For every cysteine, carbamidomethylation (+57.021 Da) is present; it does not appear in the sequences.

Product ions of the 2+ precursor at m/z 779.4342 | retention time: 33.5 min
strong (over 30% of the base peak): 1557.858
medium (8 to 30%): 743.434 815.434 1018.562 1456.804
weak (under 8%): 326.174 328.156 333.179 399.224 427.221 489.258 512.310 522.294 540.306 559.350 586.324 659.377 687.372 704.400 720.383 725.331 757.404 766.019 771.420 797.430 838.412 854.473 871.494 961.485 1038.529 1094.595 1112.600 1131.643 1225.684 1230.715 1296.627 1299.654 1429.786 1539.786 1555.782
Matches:
* TPEVLFQPSLIGKE, probability 99%
PTMs: none | Elemental formula: C72H116N16O22 | Matched intensity: 88% | Cleavages seen: 9 of 13 | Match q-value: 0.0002 | Source protein: Actin-1 (L914_14321, W2IIE4) | Protein positions: 258-271 | Precursor neutral mass: 1556.854 Da | Order taken from the database: P2-E3, P8-S9, G12-E14
Fragment matches: 333.179 (y3) | 559.350 (y5) | 743.434 (y7) | 871.494 (y8) | 1018.562 (y9) | 1131.643 (y10) | 1230.715 (y11) | 1456.804 (y13) | 328.156 (b3) | 427.221 (b4) | 540.306 (b5) | 687.372 (b6) | 815.434 (b7) | 1112.600 (b10) | 1225.684 (b11) | 854.473 (y8-NH3) | 522.294 (b5-H2O) | 797.430 (b7-H2O) | 1094.595 (b10-H2O) | 399.224 (a4) | 512.310 (a5) | 659.377 (a6) | 1557.858 (precursor) | 326.174 (int(PEV)) | 586.324 (int(PEVLF))

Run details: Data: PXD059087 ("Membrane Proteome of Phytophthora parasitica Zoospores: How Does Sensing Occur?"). Derived from Phytophthora nicotianae. Proteins were digested with trypsin. Mass spectrometer: timsTOF Pro.